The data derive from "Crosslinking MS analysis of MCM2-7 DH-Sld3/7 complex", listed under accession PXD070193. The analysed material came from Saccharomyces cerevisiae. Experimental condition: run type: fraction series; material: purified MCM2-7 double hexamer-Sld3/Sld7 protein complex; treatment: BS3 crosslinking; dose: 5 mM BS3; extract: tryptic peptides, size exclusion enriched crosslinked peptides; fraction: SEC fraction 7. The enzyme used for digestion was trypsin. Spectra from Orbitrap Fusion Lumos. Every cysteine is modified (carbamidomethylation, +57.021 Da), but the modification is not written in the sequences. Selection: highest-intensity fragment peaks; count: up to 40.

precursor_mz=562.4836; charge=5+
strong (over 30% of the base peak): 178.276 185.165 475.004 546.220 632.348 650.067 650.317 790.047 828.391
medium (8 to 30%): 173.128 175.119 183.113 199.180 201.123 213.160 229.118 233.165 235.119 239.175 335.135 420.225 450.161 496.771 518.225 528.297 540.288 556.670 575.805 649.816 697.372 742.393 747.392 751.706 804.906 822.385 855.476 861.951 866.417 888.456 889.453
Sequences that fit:
1) VILDDCNEKIDTELASHIVDLHMK 99%
Mods: only the fixed ones; Monoisotopic mass: 2807.3834 Da; Error: -0.6 ppm; Share of listed intensity explained: 50%; Bond coverage: 13 of 23; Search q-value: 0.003; Neutral mass: 2807.382 Da
Peaks accounted for: y4 at 528.297; y6 at 742.393; y7 at 855.476; y8^2 at 496.771; y9^2 at 540.288; y10^2 at 575.805; y11^2 at 632.348; y13^2 at 747.392; y14^2 at 804.906; y19^3 at 751.706; y20^3 at 790.047; y21^3 at 828.391; b2 at 213.160; a2 at 185.165; int(LD-CO) at 201.123; int(LD) at 229.118